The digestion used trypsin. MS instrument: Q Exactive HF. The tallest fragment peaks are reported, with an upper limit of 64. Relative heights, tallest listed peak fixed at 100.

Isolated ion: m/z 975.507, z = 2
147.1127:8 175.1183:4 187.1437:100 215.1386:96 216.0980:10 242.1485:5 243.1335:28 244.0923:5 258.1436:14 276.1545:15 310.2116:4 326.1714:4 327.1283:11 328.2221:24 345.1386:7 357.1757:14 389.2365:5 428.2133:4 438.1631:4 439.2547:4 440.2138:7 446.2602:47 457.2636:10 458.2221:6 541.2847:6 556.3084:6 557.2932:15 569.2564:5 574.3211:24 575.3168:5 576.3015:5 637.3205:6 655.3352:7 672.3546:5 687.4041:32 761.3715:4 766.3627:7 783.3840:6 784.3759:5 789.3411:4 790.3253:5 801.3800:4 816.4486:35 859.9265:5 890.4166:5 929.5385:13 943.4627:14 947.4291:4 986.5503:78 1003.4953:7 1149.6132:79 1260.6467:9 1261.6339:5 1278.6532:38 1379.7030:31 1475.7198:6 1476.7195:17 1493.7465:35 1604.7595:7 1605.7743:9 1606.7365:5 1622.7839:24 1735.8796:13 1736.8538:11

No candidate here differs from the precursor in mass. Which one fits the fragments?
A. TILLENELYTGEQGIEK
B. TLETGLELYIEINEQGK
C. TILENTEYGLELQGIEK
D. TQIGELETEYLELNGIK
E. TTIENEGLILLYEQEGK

Answer: C

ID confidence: firm, 99%
Fragment ions: 187.1437 (a2), 215.1386 (b2), 1149.6132 (y10), 986.5503 (y9), 446.2602 (y4), 1278.6532 (y11), 1493.7465 (y13), 816.4486 (y7), 687.4041 (y6), 1379.7030 (y12), 243.1335 (LE internal), 574.3211 (y5), 328.2221 (b3), 1622.7839 (y14), 1476.7195 (y13-17), 557.2932 (y5-17), 276.1545 (y2), 258.1436 (y2-18), 357.1757 (LEN internal), 929.5385 (y8), 1735.8796 (y15), 327.1283 (ENT-18 internal), 457.2636 (b4), 216.0980 (NT internal), 1260.6467 (y11-18), 1605.7743 (y14-17), 147.1127 (y1), 655.3352 (b6-17), 345.1386 (ENT internal), 556.3084 (y5-18), 458.2221 (LENT internal), 1475.7198 (y13-18), 783.3840 (b7-18), 575.3168 (y10^2), 784.3759 (b7-17), 244.0923 (EN internal), 859.9265 (y15-17^2), 242.1485 (LQ internal), 1261.6339 (y11-17), 389.2365 (y3), 672.3546 (b6), 439.2547 (b4-18), 310.2116 (b3-18), 947.4291 (b8-17), 428.2133 (ELQG internal)